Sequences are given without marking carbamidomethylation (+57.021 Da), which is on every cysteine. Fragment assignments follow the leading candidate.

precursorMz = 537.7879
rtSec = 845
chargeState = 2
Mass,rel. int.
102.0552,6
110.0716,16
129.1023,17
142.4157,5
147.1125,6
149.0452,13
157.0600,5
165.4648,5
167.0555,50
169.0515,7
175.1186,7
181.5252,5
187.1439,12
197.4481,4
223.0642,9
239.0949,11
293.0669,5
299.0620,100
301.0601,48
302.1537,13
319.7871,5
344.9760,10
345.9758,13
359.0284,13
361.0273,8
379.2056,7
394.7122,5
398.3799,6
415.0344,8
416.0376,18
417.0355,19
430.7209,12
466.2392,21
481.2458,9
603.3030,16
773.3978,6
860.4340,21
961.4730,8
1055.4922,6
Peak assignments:
  110.0716 H immonium
  175.1186 y1
  187.1439 a2
  302.1537 y5(2+)
  379.2056 y3
  430.7209 y8(2+)
  466.2392 y4
  481.2458 y9(2+)
  603.3030 y5
  773.3978 y7
  860.4340 y8
  961.4730 y9
Peptide: ITSGLHSFGR [0.99]
Mods: none
Theoretical neutral mass: 1073.5618 Da
Backbone bonds with an ion: 7 of 9
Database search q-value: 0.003
Source protein: Protein sidekick-1 (SDK1, Q7Z5N4)
Location: 336-345
Protein's organism: Homo sapiens
Measured neutral mass: 1073.561 Da

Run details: Species of origin: Homo sapiens. Conditions of this sample: strain: THP-1; treatment: pull-down with TFF2-3xFlag bait; extract: Flag co-immunoprecipitation, excised SDS-PAGE band. The digest was prepared with trypsin. Peptides were fragmented with HCD and the spectra were recorded on Q Exactive HF.